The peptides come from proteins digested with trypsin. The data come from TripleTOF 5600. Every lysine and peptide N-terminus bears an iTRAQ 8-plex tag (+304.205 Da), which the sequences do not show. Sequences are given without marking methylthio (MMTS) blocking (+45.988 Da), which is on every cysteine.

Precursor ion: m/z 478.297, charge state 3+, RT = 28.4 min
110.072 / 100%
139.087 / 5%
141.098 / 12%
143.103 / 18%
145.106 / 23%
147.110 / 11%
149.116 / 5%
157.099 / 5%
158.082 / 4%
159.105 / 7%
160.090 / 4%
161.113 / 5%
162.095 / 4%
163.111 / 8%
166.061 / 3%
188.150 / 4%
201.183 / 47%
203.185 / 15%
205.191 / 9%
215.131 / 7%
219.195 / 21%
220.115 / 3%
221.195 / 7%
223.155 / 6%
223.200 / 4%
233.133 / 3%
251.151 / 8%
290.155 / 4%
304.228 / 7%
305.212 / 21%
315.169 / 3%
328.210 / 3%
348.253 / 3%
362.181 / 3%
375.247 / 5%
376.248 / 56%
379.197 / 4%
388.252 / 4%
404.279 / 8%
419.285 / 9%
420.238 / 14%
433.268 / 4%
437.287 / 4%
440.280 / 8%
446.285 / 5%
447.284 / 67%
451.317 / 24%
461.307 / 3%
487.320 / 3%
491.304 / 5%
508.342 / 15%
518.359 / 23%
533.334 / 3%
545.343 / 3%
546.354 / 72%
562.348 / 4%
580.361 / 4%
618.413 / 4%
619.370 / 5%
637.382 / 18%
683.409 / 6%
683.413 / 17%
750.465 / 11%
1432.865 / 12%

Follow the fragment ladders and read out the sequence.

The neutral mass of the precursor (m/z 478.297, 3+) is 1431.869 Da.

y series, C-terminal residue first, counted from water plus a proton (19.018):
y1 451.317: +432.299 = K(+304.21)
y2 508.342: +57.025 = G
y3 637.382: +129.040 = E
y4 750.465: +113.083 = L/I
Step from the final y ion to the whole peptide (MH+): 682.41 = a gap (residues unknown)

b ions: N-terminus first, starting mass one proton (1.007):
b1 376.248: +375.241 = A with the terminal +304.21
b2 447.284: +71.036 = A
b3 546.354: +99.070 = V
b4 683.413: +137.059 = H

The peptide comes out as AAVHLEGK, calculated mass 1431.866 Da. Telling L from I takes more than these masses.

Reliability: 99%
Interpreted peaks: 110.072 (Imm-H), 223.155 (internal-HL-CO), 251.151 (internal-HL), 305.212 (tag ion), 348.253 (a1), 376.248 (b1), 419.285 (a2), 447.284 (b2), 451.317 (y1), 508.342 (y2), 518.359 (a3), 546.354 (b3), 619.370 (y3-H2O), 637.382 (y3), 683.413 (b4), 750.465 (y4), 1432.865 (parent)